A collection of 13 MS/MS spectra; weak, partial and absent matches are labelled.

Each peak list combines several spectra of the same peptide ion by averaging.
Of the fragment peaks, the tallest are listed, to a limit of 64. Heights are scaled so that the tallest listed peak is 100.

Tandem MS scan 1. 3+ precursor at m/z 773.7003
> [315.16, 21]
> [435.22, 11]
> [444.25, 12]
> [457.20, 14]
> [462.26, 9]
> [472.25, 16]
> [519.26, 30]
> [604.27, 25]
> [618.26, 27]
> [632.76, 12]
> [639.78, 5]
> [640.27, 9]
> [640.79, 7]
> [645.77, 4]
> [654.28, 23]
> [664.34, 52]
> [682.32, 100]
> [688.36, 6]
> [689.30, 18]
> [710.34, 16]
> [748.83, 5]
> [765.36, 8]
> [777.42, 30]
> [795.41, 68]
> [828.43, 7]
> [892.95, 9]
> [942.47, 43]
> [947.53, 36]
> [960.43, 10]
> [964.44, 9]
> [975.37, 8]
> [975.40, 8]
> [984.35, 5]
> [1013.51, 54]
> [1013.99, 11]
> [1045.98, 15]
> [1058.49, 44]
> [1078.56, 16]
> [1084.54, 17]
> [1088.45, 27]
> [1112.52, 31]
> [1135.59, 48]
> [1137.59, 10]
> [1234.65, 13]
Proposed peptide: IDYGTGHETNFAAFLYC[+57.0215]LAR - 0.90
Elemental formula: C105H151N27O31S
Theoretical neutral mass: 2318.0790 Da
Intensity explained: 43%
Bond coverage: 9 of 19
Order not fixed by the main ion series: I1-D2, G4-N10, C17-R20
Interpreted peaks: y4 519.26 | y5 682.32 | y6 795.41 | y7 942.47 | y8 1013.51 | y9 1084.54 | y17++ 964.44 | y18++ 1045.98 | b10 1088.45 | b11++ 618.26 | b13++ 689.30

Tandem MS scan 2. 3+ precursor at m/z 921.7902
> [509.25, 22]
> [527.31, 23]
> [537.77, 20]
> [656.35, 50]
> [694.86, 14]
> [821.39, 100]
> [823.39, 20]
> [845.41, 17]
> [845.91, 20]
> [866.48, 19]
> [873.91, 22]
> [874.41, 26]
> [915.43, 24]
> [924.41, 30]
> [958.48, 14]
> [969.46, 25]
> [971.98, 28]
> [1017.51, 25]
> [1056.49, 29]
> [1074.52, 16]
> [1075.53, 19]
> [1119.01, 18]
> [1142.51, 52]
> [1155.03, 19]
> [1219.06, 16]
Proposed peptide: ITLQAAAEHPWVAGDEGPVPEFIC[+57.0215]R - 0.60
Interpreted peaks: y6 821.39 | y8 1017.51 | y8++ 509.25 | y9 1074.52 | y9++ 537.77 | y20++ 1119.01 | b5 527.31 | b13++ 694.86 | b16++ 845.41 | b17++ 873.91 | b19++ 971.98 | b16++ isotope 845.91 | b17++ isotope 874.41 | y9 isotope 1075.53

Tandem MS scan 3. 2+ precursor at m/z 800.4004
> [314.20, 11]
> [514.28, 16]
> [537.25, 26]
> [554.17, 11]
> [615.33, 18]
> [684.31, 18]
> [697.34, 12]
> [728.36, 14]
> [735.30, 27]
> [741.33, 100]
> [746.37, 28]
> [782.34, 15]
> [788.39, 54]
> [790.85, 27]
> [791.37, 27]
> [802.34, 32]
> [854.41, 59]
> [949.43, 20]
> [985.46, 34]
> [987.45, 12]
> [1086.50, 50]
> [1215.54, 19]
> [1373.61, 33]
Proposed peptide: IISAETMIGFSESSK - 0.99
Elemental formula: C69H114N16O25S
Theoretical neutral mass: 1598.7862 Da
Intensity explained: 64%
Bond coverage: 9 of 14
Order not fixed by the main ion series: S11-K15
Interpreted peaks: y5 537.25 | y6 684.31 | y7 741.33 | y8 854.41 | y9 985.46 | y10 1086.50 | y11 1215.54 | y13 1373.61 | b3 314.20 | b5 514.28 | b6 615.33 | b7 746.37 | b7-H2O 728.36

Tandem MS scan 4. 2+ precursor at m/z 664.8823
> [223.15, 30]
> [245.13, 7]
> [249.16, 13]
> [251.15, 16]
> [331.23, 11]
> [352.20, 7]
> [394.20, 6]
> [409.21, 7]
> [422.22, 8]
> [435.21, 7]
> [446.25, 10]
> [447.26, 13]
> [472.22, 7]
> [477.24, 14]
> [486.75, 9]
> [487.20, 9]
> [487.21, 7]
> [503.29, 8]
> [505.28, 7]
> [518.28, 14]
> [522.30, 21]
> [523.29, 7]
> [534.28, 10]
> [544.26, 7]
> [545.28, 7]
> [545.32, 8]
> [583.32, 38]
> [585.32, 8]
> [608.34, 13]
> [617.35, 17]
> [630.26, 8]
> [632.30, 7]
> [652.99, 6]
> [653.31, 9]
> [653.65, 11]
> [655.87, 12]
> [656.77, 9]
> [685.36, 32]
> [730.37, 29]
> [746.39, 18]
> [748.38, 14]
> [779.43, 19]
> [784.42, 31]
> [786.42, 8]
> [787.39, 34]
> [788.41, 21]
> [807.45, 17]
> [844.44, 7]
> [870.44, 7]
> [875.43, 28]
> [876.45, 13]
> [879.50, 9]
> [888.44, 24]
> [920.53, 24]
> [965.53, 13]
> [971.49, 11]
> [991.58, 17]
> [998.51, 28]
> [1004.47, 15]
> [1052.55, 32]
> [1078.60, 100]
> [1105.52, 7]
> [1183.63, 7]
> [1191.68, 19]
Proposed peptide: HISALYVVDLAK - 0.99
Elemental formula: C62H101N15O17
Theoretical neutral mass: 1327.7500 Da
Intensity explained: 40%
Bond coverage: 8 of 11
Order not fixed by the main ion series: S3-A4, L10-K12
Interpreted peaks: y3 331.23 | y4 446.25 | y5 545.32 | y7 807.45 | y8 920.53 | y10 1078.60 | y11 1191.68 | b2 251.15 | b4 409.21 | b5 522.30 | b6 685.36 | b7 784.42 | b9 998.51 | a2 223.15 | parent-H2O++ 655.87 | int(SALY) 435.21 | int(ALYV) 447.26 | b5 isotope 523.29

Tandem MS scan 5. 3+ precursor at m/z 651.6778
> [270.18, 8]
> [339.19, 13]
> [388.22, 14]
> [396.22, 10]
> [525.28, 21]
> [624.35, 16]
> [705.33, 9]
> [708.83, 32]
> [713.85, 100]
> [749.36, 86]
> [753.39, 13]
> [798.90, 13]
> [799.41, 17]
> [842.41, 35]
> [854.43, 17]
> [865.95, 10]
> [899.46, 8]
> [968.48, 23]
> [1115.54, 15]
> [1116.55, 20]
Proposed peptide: GVLSVAPDVFNTEVHVNR - 0.99
Elemental formula: C86H137N25O27
Theoretical neutral mass: 1952.0116 Da
Intensity explained: 84%
Bond coverage: 10 of 17
Order not fixed by the main ion series: G1-L3, P7-V9, E13-V14, V16-R18
Interpreted peaks: y3 388.22 | y4 525.28 | y6 753.39 | y7 854.43 | y8 968.48 | y9 1115.54 | y12++ 713.85 | y13++ 749.36 | y14++ 798.90 | y15++ 842.41 | b3 270.18 | y12-NH3++ 705.33 | b4-H2O 339.19 | y14++ isotope 799.41 | y9 isotope 1116.55

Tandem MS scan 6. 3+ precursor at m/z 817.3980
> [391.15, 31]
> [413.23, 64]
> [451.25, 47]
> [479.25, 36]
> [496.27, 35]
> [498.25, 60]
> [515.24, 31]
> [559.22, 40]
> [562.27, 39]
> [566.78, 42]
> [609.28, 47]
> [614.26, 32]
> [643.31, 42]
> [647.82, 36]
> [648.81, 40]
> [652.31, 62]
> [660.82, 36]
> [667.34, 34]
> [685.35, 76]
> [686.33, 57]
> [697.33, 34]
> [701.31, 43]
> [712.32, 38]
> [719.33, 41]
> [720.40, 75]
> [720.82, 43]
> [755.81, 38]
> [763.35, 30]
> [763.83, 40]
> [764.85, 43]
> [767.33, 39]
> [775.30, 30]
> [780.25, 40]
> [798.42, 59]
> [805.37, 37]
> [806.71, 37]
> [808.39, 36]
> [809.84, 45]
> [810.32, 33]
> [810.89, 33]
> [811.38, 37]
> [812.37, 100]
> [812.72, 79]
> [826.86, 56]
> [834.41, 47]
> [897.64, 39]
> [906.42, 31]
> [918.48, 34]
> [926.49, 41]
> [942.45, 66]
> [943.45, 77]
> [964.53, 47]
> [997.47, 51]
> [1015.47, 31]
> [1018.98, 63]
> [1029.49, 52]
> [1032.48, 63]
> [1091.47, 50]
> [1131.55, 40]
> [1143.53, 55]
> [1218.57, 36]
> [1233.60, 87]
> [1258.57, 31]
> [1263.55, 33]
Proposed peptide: KGVESPSIQSGYSTSDIQQSSHK - 0.90
Elemental formula: C102H164N30O40
Theoretical neutral mass: 2449.1721 Da
Intensity explained: 38%
Bond coverage: 10 of 22
Order not fixed by the main ion series: K1-E4, S5-S7, G11-Y12, I17-K23
Interpreted peaks: y8 942.45 | y9 1029.49 | y9++ 515.24 | y11++ 609.28 | y13++ 719.33 | y15++ 826.86 | y19++ 1018.98 | b7 685.35 | b8 798.42 | b9 926.49 | b12 1233.60 | b13++ 660.82 | b16++ 812.37 | y6-NH3 697.33 | b7-H2O 667.34 | b10-H2O++ 498.25 | b13-NH3++ 652.31 | b22-H2O++ 1143.53 | parent-H2O+++ 811.38 | y8 isotope 943.45

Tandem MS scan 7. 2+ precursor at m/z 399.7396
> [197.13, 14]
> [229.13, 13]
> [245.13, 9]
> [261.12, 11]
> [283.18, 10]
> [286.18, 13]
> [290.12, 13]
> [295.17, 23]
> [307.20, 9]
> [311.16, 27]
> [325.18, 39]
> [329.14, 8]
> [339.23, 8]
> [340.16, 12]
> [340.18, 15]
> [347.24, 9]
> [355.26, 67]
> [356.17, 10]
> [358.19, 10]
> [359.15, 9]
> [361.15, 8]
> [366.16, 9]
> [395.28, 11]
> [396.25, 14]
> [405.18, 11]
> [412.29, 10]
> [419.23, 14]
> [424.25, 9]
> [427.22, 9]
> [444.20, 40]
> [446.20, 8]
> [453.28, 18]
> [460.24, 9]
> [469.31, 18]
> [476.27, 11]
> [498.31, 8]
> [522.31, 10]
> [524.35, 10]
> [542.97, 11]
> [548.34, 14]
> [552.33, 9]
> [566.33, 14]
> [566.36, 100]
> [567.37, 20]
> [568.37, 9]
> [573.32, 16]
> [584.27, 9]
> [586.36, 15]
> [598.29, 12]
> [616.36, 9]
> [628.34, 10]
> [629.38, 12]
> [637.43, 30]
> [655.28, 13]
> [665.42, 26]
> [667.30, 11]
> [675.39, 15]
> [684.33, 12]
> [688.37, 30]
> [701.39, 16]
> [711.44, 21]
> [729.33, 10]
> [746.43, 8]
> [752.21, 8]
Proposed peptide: KLLPGGVD - 0.90
Elemental formula: C36H63N9O11
Theoretical neutral mass: 797.4647 Da
Intensity explained: 32%
Bond coverage: 3 of 7
Order not fixed by the main ion series: K1-L3, P4-G6
Interpreted peaks: y5 444.20 | b3 355.26 | b6 566.36 | b7 665.42 | y4-H2O 329.14 | b6-H2O 548.34 | a7 637.43 | int(LPGG) 325.18

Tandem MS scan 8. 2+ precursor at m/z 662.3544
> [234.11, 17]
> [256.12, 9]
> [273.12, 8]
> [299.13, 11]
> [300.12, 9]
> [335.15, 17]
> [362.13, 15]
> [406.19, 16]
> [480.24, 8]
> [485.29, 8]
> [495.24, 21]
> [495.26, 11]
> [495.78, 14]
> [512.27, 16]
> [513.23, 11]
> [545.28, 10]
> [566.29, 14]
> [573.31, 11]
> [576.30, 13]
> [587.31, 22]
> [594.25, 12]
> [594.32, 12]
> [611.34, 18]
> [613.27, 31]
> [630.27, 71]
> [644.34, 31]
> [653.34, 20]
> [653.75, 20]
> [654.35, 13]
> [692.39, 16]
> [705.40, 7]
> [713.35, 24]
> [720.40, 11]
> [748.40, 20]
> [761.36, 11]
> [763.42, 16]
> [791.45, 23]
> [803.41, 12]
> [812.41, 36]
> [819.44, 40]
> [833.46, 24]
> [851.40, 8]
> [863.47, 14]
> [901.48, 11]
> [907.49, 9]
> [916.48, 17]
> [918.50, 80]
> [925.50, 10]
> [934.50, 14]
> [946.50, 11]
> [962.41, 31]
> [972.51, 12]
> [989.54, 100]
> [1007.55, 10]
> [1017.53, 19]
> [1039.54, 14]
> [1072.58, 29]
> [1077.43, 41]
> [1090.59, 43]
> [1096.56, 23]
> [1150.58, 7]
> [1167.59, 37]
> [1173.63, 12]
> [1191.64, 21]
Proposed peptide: GVAGNIVHAVATTN - 0.99
Elemental formula: C56H94N18O19
Theoretical neutral mass: 1322.6943 Da
Intensity explained: 56%
Bond coverage: 12 of 13
Order not fixed by the main ion series: G1-V2
Interpreted peaks: y2 234.11 | y3 335.15 | y4 406.19 | y6 576.30 | y7 713.35 | y8 812.41 | y9 925.50 | y10 1039.54 | y11 1096.56 | y12 1167.59 | b6 512.27 | b7 611.34 | b8 748.40 | b9 819.44 | b10 918.50 | b11 989.54 | b12 1090.59 | b13 1191.64 | y9-H2O 907.49 | y12-NH3 1150.58 | b6-NH3 495.24 | b7-NH3 594.32 | b10-NH3 901.48 | b11-NH3 972.51 | b12-H2O 1072.58 | b13-H2O 1173.63 | b13-H2O++ 587.31 | a8 720.40 | a9 791.45 | parent-H2O++ 653.34

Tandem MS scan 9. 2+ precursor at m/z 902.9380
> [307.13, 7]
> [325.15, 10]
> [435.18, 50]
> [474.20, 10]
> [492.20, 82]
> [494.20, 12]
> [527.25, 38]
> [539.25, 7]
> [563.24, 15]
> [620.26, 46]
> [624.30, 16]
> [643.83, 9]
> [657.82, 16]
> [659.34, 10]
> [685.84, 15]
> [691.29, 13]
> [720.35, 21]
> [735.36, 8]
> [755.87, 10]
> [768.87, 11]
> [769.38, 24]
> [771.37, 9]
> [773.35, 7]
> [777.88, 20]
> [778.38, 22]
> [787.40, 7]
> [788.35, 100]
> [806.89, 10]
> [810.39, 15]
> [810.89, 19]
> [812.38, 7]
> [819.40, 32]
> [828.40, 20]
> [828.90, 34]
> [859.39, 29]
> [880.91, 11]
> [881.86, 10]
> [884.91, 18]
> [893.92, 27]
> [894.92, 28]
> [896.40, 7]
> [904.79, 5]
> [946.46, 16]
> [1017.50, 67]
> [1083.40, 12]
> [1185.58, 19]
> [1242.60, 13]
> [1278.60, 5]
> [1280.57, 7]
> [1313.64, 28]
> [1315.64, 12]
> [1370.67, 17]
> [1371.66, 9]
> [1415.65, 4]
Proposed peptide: LFEHPPPQAPAGAGPSTM - 0.99
Elemental formula: C81H121N21O24S
Theoretical neutral mass: 1803.8614 Da
Intensity explained: 71%
Bond coverage: 12 of 17
Order not fixed by the main ion series: L1-E3, P6-Q8, P15-S16
Interpreted peaks: y4 435.18 | y5 492.20 | y6 563.24 | y7 620.26 | y8 691.29 | y9 788.35 | y10 859.39 | y14 1278.60 | y15 1415.65 | b4 527.25 | b5 624.30 | b8 946.46 | b9 1017.50 | b11 1185.58 | b12 1242.60 | b13 1313.64 | b14 1370.67 | b14++ 685.84 | b16++ 777.88 | b17++ 828.40 | y5-H2O 474.20 | b16-H2O++ 768.87 | b17-H2O++ 819.40 | parent-H2O++ 893.92 | b16++ isotope 778.38 | b17++ isotope 828.90 | b14 isotope 1371.66

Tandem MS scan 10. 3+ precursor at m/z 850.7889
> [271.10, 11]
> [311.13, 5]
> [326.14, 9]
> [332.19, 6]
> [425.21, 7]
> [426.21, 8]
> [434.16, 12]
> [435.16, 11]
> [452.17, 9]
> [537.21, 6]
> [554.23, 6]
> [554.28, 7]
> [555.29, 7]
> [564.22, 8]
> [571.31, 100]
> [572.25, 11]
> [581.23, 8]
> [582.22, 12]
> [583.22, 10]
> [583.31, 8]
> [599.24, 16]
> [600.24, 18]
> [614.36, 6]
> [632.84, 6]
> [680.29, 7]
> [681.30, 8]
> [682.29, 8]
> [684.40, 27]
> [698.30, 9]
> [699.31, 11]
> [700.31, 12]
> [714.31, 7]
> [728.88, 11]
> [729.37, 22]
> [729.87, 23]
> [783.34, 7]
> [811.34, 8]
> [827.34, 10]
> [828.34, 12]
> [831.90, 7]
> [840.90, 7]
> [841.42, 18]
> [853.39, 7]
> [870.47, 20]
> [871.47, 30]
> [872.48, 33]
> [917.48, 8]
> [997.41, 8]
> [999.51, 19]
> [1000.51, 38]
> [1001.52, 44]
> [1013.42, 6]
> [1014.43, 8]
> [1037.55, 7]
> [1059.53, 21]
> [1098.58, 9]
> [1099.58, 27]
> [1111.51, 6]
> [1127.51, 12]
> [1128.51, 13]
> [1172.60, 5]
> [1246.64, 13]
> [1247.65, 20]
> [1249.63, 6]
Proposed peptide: IASDLLNNPVQVNIGNTDQLVANK - 0.60
Interpreted peaks: y3 332.19 | y10 1059.53 | y11 1172.60 | b8 841.42 | b10 1037.55 | y8-H2O 870.47 | y8-NH3 871.47 | b12-H2O 1246.64 | b12-NH3 1247.65 | y8-NH3 isotope 872.48

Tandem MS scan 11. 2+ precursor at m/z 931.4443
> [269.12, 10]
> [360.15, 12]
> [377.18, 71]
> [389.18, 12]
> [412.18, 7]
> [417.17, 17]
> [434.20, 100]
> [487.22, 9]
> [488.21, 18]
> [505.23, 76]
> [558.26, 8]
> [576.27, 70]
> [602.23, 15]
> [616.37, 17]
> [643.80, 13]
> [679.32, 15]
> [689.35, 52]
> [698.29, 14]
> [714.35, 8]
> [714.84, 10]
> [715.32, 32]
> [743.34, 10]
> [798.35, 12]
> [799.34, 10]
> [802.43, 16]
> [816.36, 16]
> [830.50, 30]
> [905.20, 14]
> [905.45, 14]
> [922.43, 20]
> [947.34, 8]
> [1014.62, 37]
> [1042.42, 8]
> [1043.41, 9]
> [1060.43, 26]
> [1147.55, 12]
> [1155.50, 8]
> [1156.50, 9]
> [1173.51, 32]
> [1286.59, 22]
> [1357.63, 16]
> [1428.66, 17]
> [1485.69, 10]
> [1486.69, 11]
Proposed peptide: IGDDSNLTDEILAAGPNF - 0.99
Elemental formula: C80H124N20O31
Theoretical neutral mass: 1860.8741 Da
Intensity explained: 76%
Bond coverage: 9 of 17
Order not fixed by the main ion series: I1-N6, D9-E10, P16-F18
Interpreted peaks: y3 377.18 | y4 434.20 | y5 505.23 | y6 576.27 | y7 689.35 | y8 802.43 | y11 1147.55 | b6 602.23 | b7 715.32 | b8 816.36 | b10 1060.43 | b11 1173.51 | b12 1286.59 | b13 1357.63 | b14 1428.66 | b15 1485.69 | y3-NH3 360.15 | y4-NH3 417.17 | b7-NH3 698.29 | b8-H2O 798.35 | b10-H2O 1042.42 | b10-NH3 1043.41 | b11-H2O 1155.50 | b11-NH3 1156.50 | parent-H2O++ 922.43 | int(GPN) 269.12 | b8-H2O isotope 799.34 | b15 isotope 1486.69

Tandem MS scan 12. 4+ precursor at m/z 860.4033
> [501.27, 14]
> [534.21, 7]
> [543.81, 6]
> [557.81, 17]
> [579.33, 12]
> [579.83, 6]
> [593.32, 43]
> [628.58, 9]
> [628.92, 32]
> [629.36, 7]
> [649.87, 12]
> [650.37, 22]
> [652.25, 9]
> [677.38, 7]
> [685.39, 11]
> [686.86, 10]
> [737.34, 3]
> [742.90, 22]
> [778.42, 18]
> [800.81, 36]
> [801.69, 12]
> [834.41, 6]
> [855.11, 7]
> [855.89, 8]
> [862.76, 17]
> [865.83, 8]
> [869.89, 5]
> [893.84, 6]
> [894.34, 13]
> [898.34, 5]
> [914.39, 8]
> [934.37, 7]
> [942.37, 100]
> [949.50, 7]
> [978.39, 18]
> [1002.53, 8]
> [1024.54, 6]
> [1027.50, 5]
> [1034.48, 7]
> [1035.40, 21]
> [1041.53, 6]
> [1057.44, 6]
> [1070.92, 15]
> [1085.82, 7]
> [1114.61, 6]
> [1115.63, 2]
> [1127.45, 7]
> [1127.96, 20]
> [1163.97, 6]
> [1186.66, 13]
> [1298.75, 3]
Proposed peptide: LALYDRPTALALADAPGEPFDDMVC[+57.0215]TYHC[+57.0215]R - 0.90
Elemental formula: C150H228N40O47S3
Theoretical neutral mass: 3437.5843 Da
Intensity explained: 60%
Bond coverage: 9 of 29
Order not fixed by the main ion series: L1-A9, G17-E18, P19-R30
Interpreted peaks: y12++ 800.81 | y12+++ 534.21 | y14++ 893.84 | y15++ 942.37 | y15+++ 628.58 | y16+++ 652.25 | y17++ 1035.40 | y18++ 1070.92 | y19++ 1127.45 | b9++ 501.27 | b10 1114.61 | b10++ 557.81 | b11++ 593.32 | b12 1298.75 | b12++ 649.87 | b13++ 685.39 | b14++ 742.90 | b15++ 778.42 | y7-NH3 978.39 | parent-H2O++++ 855.89 | y14++ isotope 894.34 | b10 isotope 1115.63

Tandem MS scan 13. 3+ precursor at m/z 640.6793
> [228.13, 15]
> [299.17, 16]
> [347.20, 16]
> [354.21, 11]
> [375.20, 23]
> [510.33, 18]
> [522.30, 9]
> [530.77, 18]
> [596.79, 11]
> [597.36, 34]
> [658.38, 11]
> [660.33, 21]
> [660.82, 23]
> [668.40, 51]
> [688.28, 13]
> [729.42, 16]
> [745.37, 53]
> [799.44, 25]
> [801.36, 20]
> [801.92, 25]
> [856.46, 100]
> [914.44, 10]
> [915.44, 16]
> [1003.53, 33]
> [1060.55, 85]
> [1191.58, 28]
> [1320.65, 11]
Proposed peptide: IGFIGLGAMGFGMASHLLK - 0.99
Elemental formula: C89H142N22O21S2
Theoretical neutral mass: 1919.0161 Da
Intensity explained: 84%
Bond coverage: 12 of 18
Order not fixed by the main ion series: I1-F3, G5-L6, H16-K19
Interpreted peaks: y4 510.33 | y5 597.36 | y6 668.40 | y7 799.44 | y8 856.46 | y9 1003.53 | y10 1060.55 | y10++ 530.77 | y11 1191.58 | y13++ 660.33 | y15++ 745.37 | y16++ 801.92 | b7 658.38 | b8 729.42 | int(GLG) 228.13 | int(GLGA) 299.17 | int(GFIG) 375.20 | y13++ isotope 660.82

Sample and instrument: Sample source (organism): Zea mays. Fragmentation technique: CID.